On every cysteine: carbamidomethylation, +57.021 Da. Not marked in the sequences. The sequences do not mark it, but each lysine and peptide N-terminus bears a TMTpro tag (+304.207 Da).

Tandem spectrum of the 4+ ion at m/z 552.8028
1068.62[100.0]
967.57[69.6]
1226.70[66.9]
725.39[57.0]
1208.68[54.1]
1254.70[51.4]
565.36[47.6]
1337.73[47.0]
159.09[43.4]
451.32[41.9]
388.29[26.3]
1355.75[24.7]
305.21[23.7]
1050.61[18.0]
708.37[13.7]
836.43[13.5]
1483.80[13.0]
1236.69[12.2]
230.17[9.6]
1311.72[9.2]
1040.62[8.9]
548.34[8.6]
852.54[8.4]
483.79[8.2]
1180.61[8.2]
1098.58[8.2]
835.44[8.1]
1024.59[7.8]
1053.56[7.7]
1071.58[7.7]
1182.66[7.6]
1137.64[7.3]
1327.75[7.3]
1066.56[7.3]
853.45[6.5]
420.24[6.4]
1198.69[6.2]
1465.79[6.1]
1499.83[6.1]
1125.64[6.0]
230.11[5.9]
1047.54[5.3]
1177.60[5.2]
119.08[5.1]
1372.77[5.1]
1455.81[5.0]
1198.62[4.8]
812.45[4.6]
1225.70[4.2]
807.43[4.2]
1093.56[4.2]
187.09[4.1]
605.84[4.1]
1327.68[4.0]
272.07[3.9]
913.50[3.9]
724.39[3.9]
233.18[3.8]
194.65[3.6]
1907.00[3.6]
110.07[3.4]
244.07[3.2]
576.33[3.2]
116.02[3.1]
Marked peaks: 451.32: y1 | 565.36: y2 | 725.39: y3 | 853.45: y4 | 420.24: b1 | 852.54: b2 | 967.57: b3 | 1068.62: b4 | 1254.70: b5 | 1355.75: b6 | 1483.80: b7 | 548.34: y2-NH3 | 708.37: y3-NH3 | 835.44: y4-H2O | 836.43: y4-NH3 | 1050.61: b4-H2O | 1236.69: b5-H2O | 1337.73: b6-H2O | 1465.79: b7-H2O | 1040.62: a4 | 1226.70: a5 | 1327.75: a6 | 1455.81: a7 | 230.11: internal TQ | 159.09: imm. W | 305.21: tag ion
Ranking:
1. DKDTWTQCNK	high
Molecular formula: C77[13C]21H157N19[15N]6O29S
Monoisotopic mass: 2207.1826 Da
Cleavages seen: 9 of 9
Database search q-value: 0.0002
Observed mass: 2207.182 Da
Stretches of unproven order: none

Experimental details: This sample is of Rattus norvegicus origin. Enzyme used for proteolysis: trypsin. The mass spectrometer was Q Exactive HF.